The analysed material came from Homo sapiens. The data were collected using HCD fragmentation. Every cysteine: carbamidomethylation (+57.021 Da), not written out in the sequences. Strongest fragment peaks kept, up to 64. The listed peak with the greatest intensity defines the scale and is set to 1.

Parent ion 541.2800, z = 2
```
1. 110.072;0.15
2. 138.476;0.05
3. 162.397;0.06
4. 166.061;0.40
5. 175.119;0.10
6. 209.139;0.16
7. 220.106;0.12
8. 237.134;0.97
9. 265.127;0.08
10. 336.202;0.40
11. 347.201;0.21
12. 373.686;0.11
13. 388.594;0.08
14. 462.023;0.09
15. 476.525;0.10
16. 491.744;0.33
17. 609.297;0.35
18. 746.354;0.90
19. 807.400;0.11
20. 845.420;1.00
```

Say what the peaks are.
175.119 -> y1+ +R, 347.201 -> y3+ +AT, 609.297 -> y5+ +FD, 746.354 -> y6+ +H, 373.686 -> y6++, 845.420 -> y7+ +V, 491.744 -> y8++ +H, 237.134 -> b2+ +VH, 336.202 -> b3+ +V, 209.139 -> a2+, 110.072 -> imm(H)

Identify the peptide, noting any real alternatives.
VHVHFDATR - very high

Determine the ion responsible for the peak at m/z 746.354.
The annotation at m/z 746.354 is y6+, which stands for the last 6 residues (HFDATR), charge 1+.

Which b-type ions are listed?
b2 and b3.

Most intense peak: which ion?
The signal at m/z 845.420 corresponds to y7+, namely the last 7 residues (VHFDATR), charge 1+.